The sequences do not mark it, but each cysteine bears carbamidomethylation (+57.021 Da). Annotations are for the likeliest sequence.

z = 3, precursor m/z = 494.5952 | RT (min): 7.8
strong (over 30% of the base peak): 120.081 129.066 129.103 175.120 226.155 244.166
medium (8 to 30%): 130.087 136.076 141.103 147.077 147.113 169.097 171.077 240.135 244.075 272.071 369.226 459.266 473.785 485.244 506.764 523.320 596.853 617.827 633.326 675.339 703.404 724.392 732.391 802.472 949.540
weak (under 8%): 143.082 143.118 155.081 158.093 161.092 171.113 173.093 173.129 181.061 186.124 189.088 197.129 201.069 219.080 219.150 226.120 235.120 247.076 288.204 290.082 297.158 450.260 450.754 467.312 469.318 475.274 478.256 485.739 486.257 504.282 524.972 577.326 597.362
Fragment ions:
129.103 → y1-H2O+
244.166 → y2+
226.155 → y2-H2O+
120.081 → imm(F)
147.113 → y1+
130.087 → y1-NH3+
272.071 → b2-H2O+
596.853 → y10++
523.320 → y9++
473.785 → y8++
290.082 → b2+
478.256 → internal SRPH
469.318 → y4+
Call: ECFVSRPHPKPK - 99%
PTMs: only the fixed ones | Molecular formula: C66H104N20O17S | Monoisotopic mass: 1480.7609 Da | Matched intensity: 42% | Bond coverage: 6 of 11 | Taxon: Homo sapiens | Order taken from the database: E1-C2, S5-H8, P9-K10

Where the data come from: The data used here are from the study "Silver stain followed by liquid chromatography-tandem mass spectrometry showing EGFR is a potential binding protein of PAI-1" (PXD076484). This sample is of Homo sapiens origin. Experimental condition: strain: Panc-1; material: pancreatic ductal adenocarcinoma cells; treatment: pull-down with bait Flag-PAI-1; extract: anti-Flag immunoprecipitate. Enzyme used for proteolysis: trypsin. The mass spectrometer used was Q Exactive Plus, with HCD as the fragmentation method.